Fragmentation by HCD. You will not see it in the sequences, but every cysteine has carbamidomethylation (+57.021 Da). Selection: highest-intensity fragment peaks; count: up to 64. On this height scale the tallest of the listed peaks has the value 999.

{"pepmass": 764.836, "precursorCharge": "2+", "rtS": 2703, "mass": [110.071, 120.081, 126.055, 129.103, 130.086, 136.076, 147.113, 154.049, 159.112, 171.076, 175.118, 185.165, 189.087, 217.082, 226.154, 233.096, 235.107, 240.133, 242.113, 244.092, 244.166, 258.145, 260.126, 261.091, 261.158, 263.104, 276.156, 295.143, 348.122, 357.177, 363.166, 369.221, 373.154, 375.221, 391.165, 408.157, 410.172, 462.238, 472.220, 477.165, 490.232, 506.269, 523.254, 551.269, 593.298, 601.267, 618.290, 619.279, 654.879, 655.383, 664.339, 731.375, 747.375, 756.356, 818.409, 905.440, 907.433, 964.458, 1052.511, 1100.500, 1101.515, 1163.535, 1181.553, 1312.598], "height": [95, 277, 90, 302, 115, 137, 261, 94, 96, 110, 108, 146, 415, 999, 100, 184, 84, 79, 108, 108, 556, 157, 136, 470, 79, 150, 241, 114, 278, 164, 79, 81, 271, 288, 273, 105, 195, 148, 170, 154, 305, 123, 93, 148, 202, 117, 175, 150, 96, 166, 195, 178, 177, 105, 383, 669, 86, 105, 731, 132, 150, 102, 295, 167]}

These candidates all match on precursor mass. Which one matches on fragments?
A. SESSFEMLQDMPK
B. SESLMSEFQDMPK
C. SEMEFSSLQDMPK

C, i.e. SEMEFSSLQDMPK. How many b and y ions match? 7 for A, 6 for B and 13 for C.

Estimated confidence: 99%
Fragment matches: 120.081 [immonium F]; 129.103 [y1-H2O]; 130.086 [y1-NH3]; 147.113 [y1]; 189.087 [a2]; 217.082 [b2]; 226.154 [y2-H2O]; 233.096 [int(EM-CO)]; 235.107 [int(FS)]; 244.092 [int(QD)]; 244.166 [y2]; 261.091 [int(EM)]; 348.122 [b3]; 357.177 [int(LQD)]; 408.157 [int(MEF)]; 472.220 [y4-H2O]; 477.165 [b4]; 490.232 [y4]; 601.267 [y5-NH3]; 618.290 [y5]; 731.375 [y6]; 818.409 [y7]; 905.440 [y8]; 1052.511 [y9]; 1163.535 [y10-H2O]; 1181.553 [y10]; 1312.598 [y11]